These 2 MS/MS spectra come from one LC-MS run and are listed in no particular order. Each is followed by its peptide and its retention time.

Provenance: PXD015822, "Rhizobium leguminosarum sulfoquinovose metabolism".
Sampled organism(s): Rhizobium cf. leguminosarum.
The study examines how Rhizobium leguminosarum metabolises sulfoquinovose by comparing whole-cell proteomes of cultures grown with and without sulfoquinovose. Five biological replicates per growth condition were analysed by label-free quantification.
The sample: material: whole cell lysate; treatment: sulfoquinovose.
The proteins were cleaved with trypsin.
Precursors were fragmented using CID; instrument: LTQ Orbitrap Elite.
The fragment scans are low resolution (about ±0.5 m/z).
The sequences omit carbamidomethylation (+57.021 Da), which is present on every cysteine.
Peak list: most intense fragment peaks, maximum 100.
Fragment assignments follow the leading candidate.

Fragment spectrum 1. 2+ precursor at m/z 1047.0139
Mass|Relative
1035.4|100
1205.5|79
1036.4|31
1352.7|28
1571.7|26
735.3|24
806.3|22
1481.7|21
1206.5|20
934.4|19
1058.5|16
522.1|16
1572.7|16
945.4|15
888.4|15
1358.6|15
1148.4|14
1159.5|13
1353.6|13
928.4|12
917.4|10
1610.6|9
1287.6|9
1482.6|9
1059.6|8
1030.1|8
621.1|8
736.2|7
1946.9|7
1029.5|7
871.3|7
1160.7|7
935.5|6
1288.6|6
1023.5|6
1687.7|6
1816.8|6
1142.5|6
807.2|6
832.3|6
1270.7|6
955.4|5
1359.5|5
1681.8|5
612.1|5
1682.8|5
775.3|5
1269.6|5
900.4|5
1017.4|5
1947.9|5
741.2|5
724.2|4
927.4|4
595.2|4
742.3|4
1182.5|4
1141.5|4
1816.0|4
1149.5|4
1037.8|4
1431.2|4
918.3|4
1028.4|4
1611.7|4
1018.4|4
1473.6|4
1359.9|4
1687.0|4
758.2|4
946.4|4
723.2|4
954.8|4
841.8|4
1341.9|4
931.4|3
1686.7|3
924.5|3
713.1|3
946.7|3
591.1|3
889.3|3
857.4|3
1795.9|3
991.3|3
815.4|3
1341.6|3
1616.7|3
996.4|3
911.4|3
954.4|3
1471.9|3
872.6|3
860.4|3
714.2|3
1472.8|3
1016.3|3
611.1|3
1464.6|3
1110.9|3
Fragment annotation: 522.1: y4, 621.1: y5, 735.3: y6, 806.3: y7, 934.4: y8, 1035.4: y9, 1148.4: y10, 1205.5: y11, 1352.7: y12, 1481.7: y13, 1610.6: y14, 1681.8: y15, 1795.9: y16, 888.4: b8, 945.4: b9, 1058.5: b10, 1159.5: b11, 1287.6: b12, 1358.6: b13, 1571.7: b15, 1946.9: b18, 917.4: y8-NH3, 1017.4: y9-H2O, 1464.6: y13-NH3, 595.2: b6-NH3, 723.2: b7-H2O, 871.3: b8-NH3, 927.4: b9-H2O, 928.4: b9-NH3, 1141.5: b11-H2O, 1142.5: b11-NH3, 1269.6: b12-H2O, 1270.7: b12-NH3, 1341.6: b13-NH3, 860.4: a8, 736.2: y6 13C, 807.2: y7 13C, 889.3: b8 13C, 918.3: y8-NH3 13C, 935.5: y8 13C, 946.4: b9 13C, 1036.4: y9 13C, 1059.6: b10 13C, 1149.5: y10 13C, 1160.7: b11 13C, 1206.5: y11 13C, 1288.6: b12 13C, 1353.6: y12 13C, 1359.5: b13 13C, 1482.6: y13 13C, 1572.7: b15 13C, 1611.7: y14 13C, 1682.8: y15 13C, 1947.9: b18 13C
Peptide matches:
1. ALINAEEFGITQANVDEMK [very high, 99%]
RT: 85.0 min

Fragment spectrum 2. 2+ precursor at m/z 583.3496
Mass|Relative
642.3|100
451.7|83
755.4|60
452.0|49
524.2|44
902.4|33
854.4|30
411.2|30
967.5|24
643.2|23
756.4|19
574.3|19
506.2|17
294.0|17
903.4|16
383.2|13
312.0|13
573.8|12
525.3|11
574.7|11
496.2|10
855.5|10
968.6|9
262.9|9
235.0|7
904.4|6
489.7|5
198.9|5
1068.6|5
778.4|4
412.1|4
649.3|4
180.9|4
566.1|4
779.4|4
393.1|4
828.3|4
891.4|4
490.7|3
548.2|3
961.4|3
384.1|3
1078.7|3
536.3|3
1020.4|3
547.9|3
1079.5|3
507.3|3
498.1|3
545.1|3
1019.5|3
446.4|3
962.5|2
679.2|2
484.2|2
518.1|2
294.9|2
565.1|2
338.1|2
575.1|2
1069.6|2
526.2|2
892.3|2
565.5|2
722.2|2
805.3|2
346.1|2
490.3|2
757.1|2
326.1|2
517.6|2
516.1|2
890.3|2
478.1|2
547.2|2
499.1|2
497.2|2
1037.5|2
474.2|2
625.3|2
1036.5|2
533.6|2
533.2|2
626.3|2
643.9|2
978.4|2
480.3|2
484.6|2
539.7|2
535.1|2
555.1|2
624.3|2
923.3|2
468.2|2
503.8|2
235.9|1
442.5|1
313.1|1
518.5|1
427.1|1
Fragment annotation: 642.3: y6, 755.4: y7, 854.4: y8, 967.5: y9, 484.2: y9^2+, 1068.6: y10, 198.9: b2, 312.0: b3, 411.2: b4, 524.2: b5, 891.4: b9, 1019.5: b10, 294.0: b3-H2O, 393.1: b4-H2O, 506.2: b5-H2O, 383.2: a4, 574.3: prec-H2O^2+, 412.1: b4 13C, 507.3: b5-H2O 13C, 525.3: b5 13C, 643.2: y6 13C, 756.4: y7 13C, 855.5: y8 13C, 892.3: b9 13C, 968.6: y9 13C, 1069.6: y10 13C
Peptide matches:
1. PTLVLPAQAQK [very high, 99%]
RT: 41.7 min